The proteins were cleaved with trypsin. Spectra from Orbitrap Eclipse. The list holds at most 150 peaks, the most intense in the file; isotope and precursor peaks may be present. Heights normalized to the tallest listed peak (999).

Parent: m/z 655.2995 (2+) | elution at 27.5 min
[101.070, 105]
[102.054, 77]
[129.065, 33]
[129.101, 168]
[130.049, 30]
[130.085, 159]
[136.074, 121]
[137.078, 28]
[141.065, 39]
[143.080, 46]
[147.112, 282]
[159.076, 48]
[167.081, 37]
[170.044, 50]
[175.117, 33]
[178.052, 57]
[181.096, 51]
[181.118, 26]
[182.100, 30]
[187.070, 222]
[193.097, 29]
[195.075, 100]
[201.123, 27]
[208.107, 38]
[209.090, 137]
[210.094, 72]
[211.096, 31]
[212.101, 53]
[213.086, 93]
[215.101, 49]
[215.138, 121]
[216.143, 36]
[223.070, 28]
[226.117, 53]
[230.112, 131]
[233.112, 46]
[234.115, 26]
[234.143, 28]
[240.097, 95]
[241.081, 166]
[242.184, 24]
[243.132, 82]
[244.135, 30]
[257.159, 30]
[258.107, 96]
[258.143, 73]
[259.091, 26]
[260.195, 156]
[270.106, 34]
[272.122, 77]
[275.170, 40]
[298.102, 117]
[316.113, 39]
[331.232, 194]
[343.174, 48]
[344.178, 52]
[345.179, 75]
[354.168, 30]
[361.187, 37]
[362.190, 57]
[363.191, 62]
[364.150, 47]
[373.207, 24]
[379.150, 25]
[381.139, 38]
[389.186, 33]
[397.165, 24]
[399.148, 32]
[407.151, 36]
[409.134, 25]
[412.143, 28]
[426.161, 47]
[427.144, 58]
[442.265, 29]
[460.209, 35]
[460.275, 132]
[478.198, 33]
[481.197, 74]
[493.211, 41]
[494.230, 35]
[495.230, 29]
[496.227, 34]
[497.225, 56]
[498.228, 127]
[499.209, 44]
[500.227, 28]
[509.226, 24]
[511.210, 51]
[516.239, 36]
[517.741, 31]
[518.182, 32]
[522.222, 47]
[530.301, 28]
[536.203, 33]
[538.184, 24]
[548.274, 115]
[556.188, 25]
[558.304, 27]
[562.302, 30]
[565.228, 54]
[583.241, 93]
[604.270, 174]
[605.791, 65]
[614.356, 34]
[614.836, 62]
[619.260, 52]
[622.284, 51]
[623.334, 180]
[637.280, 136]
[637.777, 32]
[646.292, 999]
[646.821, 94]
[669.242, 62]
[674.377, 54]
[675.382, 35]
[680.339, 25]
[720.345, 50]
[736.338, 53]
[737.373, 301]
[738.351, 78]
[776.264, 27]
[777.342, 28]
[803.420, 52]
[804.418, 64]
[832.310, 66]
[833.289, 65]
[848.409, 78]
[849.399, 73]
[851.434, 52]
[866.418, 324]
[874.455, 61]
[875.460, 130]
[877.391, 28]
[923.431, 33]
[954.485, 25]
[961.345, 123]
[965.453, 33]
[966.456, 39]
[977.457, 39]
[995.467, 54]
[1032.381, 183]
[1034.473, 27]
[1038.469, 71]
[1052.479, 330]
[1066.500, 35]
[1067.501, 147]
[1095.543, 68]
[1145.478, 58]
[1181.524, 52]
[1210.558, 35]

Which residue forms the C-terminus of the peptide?
Residue: lysine (K).

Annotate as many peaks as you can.
ion	m/z
y1 +K	147.112
y2 +L	260.195
y3 +A	331.232
y4 +E	460.275
y5 +Y	623.334
y6 +N	737.373
y7 +E	866.418
y8 +E	995.467
y8 2+	498.228
y9 +G	1052.479
y10 +E	1181.524
b2 +QE	258.107
y1-H2O	129.101
y1-NH3	130.085
y2-H2O	242.184
y4-H2O	442.265
y6-NH3	720.345
y7-H2O	848.409
y7-NH3	849.399
y8-H2O	977.457
y9-H2O	1034.473
y9-H2O 2+	517.741
b2-H2O	240.097
b2-NH3	241.081
b3-NH3	298.102
b4-H2O	426.161
b4-NH3	427.144
b5-NH3	556.188
b6-H2O	669.242
b7-H2O	832.310
b7-NH3	833.289
b8-H2O	961.345
b9-H2O	1032.381
b10-H2O	1145.478
a1	101.070
a2	230.112
parent-H2O 2+	646.292
internal-EG-CO	159.076
internal-EG	187.070
internal-EE	259.091
internal-EGE	316.113
internal-YEA	364.150
internal-ENY	407.151
imm E	102.054
imm Y	136.074
imm Y isotope	137.078

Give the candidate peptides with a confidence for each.
QEGEENYEALK
P(correct): 99%